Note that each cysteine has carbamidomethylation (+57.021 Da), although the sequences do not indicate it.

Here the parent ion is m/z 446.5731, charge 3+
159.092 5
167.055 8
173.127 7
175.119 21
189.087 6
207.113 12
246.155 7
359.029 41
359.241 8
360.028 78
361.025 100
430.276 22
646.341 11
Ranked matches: {"SFSSLGLSEALAR": 0.90}
Modified residues: none | Chemical formula: C58H96N16O20 | Precursor mass error: -0.9 ppm | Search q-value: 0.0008 | From protein: ATP-dependent RNA helicase RhlE (rhlE, Q9I689) | Taxon: Pseudomonas aeruginosa | Neutral mass: 1336.697 Da | Stretches of unproven order: S1-L7, S8-E9
Assignments: y4 430.276 | y1 175.119 | a2 207.113 | y6 646.341 | y3 359.241 | y2 246.155

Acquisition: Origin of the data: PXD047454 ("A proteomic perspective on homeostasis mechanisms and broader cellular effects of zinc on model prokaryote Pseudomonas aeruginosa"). Organism: Pseudomonas aeruginosa PAO1. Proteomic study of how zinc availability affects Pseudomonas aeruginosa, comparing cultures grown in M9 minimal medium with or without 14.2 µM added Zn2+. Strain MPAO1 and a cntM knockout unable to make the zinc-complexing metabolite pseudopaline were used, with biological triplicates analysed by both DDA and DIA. Experimental condition: material: cells; medium: M9 minimal medium; time: 16 h (mid-log phase). The digesting enzyme was trypsin. Note that the instrument was Q Exactive.